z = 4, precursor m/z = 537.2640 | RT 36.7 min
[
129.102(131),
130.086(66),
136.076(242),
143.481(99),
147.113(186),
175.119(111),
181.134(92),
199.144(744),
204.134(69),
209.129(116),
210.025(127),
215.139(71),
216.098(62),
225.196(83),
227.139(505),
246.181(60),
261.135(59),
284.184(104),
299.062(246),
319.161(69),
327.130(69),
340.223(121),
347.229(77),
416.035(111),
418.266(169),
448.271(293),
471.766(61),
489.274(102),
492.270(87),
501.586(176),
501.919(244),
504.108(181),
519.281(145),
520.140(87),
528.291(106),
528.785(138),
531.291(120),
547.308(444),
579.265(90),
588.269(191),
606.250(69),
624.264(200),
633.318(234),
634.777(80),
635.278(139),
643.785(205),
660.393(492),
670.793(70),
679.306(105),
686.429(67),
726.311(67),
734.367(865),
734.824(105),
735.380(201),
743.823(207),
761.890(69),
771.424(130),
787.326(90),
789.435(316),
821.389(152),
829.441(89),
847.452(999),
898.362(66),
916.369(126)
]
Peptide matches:
- (+42.01)-VHSEEYEKNQAEIEATVK | 0.90
Mods: acetylation on the N-terminus; Calculated monoisotopic mass: 2145.0226 Da; Precursor mass error: +2.0 ppm; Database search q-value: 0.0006; Protein match: Mitotic chromosome and X-chromosome-associated protein mix-1 (mix-1, Q09591); Precursor neutral mass: 2145.027 Da; Stretches of unproven order: V1-E5, K8-Q10
Ions assigned:
129.10: y1-H2O
130.09: y1-NH3
136.08: imm(Y)
147.11: y1
246.18: y2
261.14: b2-H2O
347.23: y3
418.27: y4
547.31: y5
606.25: b5-H2O
624.26: b5
634.78: b10-H2O²⁺
635.28: b10-NH3²⁺
643.79: b10²⁺
660.39: y6
670.79: b11-NH3²⁺
679.31: b11²⁺
734.82: b12-H2O²⁺
743.82: b12²⁺
761.89: y13²⁺
771.42: y7-H2O
787.33: b6
789.44: y7
898.36: b7-H2O
916.37: b7

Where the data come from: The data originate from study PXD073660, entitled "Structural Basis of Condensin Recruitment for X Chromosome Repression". Source species: Caenorhabditis elegans. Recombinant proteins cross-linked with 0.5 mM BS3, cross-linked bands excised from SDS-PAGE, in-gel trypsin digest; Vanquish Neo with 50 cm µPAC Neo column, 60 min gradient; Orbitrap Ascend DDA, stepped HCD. Conditions of this sample: treatment: BS3 cross-linking; dose: 0.5 mM BS3; extract: in-gel trypsin digest of cross-linked bands. Peptides were generated by digestion with trypsin. MS/MS acquired on Orbitrap Ascend.